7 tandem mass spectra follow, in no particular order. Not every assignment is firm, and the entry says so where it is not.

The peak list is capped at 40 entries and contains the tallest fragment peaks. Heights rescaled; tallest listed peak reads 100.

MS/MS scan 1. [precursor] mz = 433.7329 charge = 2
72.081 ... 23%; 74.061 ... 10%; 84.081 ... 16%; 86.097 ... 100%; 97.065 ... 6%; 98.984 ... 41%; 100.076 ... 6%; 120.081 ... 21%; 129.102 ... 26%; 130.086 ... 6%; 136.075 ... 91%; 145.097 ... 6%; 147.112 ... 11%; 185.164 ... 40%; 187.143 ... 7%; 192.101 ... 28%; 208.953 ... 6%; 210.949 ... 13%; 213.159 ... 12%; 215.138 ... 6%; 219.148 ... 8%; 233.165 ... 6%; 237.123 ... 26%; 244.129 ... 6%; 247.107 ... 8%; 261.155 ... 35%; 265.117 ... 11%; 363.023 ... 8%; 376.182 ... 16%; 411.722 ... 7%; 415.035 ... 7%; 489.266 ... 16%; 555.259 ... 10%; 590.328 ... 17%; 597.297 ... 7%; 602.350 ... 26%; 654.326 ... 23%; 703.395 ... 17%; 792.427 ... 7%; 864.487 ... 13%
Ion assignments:
- y1, 147.112
- y2, 261.155
- y3, 376.182
- y4, 489.266
- y5, 602.350
- y6, 703.395
- b2, 265.117
- y1-H2O, 129.102
- y1-NH3, 130.086
- y2-NH3, 244.129
- b2-H2O, 247.107
- a2, 237.123
- int. TL-CO, 187.143
- int. TL, 215.138
- imm. T, 74.061
- imm. K-NH3, 84.081
- imm. L/I, 86.097
- imm. Y, 136.075
Leading candidate: YTLLDNK, probability 98%
Elemental formula: C39H63N9O13
Share of listed intensity explained: 58%
Bonds covered: 6 of 6
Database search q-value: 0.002
Precursor neutral mass: 865.451 Da

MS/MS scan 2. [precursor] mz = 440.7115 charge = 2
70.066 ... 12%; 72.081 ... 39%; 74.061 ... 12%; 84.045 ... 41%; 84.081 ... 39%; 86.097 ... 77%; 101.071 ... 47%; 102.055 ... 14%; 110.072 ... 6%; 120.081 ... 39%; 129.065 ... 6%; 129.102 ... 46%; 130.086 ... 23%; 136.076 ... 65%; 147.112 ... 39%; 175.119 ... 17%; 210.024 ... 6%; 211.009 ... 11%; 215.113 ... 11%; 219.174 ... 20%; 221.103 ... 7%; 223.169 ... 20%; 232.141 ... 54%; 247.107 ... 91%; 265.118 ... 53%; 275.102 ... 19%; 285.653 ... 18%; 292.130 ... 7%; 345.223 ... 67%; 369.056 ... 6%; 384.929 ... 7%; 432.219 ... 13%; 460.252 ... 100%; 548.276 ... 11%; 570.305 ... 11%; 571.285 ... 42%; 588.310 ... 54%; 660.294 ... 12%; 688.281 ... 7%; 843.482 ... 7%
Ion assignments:
- y1, 175.119
- y2, 232.141
- y3, 345.223
- y4, 460.252
- y5, 588.310
- y2-NH3, 215.113
- y5-H2O, 570.305
- y5-NH3, 571.285
- y5-H2O²⁺, 285.653
- b2-H2O, 275.102
- a1, 102.055
- a2, 265.118
- int. YQ, 292.130
- imm. E-H2O, 84.045
- imm. L/I, 86.097
- imm. Q, 101.071
- imm. Y, 136.076
Leading candidate: EYQDLGR, probability 95%
Elemental formula: C37H57N11O14
Share of listed intensity explained: 59%
Bonds covered: 5 of 6
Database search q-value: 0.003
Precursor neutral mass: 879.408 Da

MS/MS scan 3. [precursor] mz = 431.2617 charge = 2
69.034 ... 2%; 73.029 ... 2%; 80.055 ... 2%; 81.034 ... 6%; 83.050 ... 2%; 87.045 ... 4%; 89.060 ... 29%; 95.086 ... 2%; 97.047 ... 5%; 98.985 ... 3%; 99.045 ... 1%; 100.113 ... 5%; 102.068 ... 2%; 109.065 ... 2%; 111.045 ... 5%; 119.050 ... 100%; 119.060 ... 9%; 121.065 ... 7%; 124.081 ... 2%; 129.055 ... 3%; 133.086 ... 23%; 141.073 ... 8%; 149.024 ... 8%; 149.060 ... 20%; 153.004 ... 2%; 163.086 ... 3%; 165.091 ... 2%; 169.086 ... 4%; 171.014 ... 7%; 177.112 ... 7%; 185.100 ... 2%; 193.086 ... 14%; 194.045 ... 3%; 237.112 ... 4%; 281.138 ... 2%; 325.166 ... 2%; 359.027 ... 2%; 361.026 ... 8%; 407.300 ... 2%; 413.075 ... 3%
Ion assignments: none made
Leading candidate: none found
Precursor neutral mass: 860.509 Da

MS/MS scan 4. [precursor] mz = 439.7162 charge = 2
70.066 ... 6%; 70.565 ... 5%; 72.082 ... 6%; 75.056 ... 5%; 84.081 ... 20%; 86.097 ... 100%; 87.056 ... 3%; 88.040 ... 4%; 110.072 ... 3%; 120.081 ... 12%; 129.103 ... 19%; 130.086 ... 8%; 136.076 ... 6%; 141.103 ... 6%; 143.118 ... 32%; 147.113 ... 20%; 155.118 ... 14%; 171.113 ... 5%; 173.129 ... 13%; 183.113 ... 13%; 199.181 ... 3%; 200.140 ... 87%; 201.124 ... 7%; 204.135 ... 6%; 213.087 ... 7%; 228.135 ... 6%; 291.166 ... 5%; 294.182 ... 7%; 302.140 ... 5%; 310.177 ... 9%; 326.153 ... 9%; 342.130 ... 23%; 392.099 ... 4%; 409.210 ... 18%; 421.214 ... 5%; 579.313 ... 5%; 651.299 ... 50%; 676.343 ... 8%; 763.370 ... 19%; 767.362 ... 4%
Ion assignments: none made
Leading candidate: no peptide assigned
Precursor neutral mass: 877.418 Da

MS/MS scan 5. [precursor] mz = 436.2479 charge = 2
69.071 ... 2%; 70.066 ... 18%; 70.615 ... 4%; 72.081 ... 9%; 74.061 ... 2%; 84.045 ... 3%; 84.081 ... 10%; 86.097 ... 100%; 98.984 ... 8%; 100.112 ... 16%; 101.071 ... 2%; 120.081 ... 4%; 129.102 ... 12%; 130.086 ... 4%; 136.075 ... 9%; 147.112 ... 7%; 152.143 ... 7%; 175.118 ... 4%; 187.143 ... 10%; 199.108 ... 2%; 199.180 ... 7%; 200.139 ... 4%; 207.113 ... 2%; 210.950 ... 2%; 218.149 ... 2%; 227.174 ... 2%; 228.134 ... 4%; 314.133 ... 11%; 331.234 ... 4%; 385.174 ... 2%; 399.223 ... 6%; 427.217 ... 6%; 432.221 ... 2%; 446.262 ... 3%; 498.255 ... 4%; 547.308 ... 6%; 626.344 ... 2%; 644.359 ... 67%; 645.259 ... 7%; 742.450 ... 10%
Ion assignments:
- y1, 147.112
- y2, 218.149
- y3, 331.234
- y4, 446.262
- y5, 547.308
- y6, 644.359
- b3, 228.134
- y1-H2O, 129.102
- y1-NH3, 130.086
- y6-H2O, 626.344
- y8-NH3²⁺, 399.223
- a3, 200.139
- int. PT, 199.108
- int. PTD, 314.133
- int. IPTD, 427.217
- int. PTDIA, 498.255
- imm. P, 70.066
- imm. T, 74.061
- imm. K-NH3, 84.081
- imm. L/I, 86.097
Leading candidate: GGIPTDIAK, probability 90%; GGIPSEIAK, probability 5%
Elemental formula: C38H66N10O13
Share of listed intensity explained: 71%
Bonds covered: 6 of 8
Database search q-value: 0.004
Source protein: Aminopeptidase (SAMN05444388_101787, A0A1M6Q3V5)
Organism: Flavobacterium johnsoniae
Precursor neutral mass: 870.481 Da

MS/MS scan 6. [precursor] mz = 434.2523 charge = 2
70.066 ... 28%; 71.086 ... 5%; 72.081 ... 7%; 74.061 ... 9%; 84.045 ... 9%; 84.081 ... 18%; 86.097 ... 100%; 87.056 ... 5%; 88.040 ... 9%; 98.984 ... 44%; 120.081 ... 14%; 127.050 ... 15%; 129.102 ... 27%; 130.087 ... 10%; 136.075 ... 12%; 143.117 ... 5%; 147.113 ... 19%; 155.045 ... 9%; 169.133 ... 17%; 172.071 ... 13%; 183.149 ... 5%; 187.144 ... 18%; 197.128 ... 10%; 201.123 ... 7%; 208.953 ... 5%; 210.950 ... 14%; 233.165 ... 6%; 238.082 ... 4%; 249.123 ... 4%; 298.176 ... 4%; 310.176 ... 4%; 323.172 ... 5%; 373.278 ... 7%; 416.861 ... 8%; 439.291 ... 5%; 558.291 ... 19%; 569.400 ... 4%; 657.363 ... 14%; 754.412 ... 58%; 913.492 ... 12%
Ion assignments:
- y1, 147.113
- y2, 310.176
- y4, 558.291
- y5, 657.363
- y6, 754.412
- y1-H2O, 129.102
- y1-NH3, 130.087
- a2, 183.149
- int. PV-CO, 169.133
- int. PV, 197.128
- int. VT, 201.123
- int. TF, 249.123
- int. PVT, 298.176
- imm. P, 70.066
- imm. V, 72.081
- imm. T, 74.061
- imm. K-NH3, 84.081
- imm. L/I, 86.097
- imm. F, 120.081
- imm. Y, 136.075
Leading candidate: LPVTFYK, probability 90%
Elemental formula: C44H66N8O10
Share of listed intensity explained: 66%
Bonds covered: 5 of 6
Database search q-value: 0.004
Source protein: Beta-glucosidase (SAMN05444388_11740, A0A1M5VGR1)
Organism: Flavobacterium johnsoniae
Precursor neutral mass: 866.490 Da

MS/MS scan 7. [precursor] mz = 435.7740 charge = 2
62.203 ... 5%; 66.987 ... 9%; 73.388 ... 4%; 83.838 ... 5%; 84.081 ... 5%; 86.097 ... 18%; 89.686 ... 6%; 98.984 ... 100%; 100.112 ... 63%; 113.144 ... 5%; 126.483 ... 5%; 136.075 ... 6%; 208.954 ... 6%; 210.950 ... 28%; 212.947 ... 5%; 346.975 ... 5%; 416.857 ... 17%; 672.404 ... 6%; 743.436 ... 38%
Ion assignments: none made
Leading candidate: not identified
Precursor neutral mass: 869.533 Da

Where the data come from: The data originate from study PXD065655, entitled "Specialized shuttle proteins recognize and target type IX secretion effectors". Origin (species): Flavobacterium johnsoniae. Sample conditions: strain: CJ1827 (streptomycin-resistant derivative of ATCC 17061); material: cell lysate; medium: Casitone Yeast Extract (CYE); extract: anti-GFP co-immunoprecipitation after DSSO cross-linking. The peptides result from digestion with trypsin. Tandem mass spectra were obtained on Q Exactive Plus. The peak lists were processed by MaxQuant, which moves fragments of known charge to their 1+ m/z.